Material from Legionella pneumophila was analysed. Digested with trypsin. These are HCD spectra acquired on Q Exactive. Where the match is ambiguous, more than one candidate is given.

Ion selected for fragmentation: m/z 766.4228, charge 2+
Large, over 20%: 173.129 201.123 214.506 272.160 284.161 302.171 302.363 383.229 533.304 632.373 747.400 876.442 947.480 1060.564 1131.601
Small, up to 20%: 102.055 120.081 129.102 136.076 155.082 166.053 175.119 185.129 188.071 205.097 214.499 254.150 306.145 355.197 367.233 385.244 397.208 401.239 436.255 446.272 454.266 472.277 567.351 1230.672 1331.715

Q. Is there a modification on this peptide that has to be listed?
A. None.

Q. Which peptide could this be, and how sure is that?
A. TVTVALAEDVSGTIR (almost certain, 99%)

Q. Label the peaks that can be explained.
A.
102.06 → imm E
173.13 → a2
175.12 → y1
185.13 → internal AL
201.12 → b2
254.15 → internal TVA-H2O
272.16 → internal TVA
284.16 → b3-H2O
302.17 → b3
383.23 → b4-H2O
385.24 → internal TVAL
401.24 → b4
446.27 → y4
454.27 → b5-H2O
472.28 → b5
533.30 → y5
567.35 → b6-H2O
632.37 → y6
747.40 → y7
876.44 → y8
947.48 → y9
1060.56 → y10
1131.60 → y11
1230.67 → y12
1331.72 → y13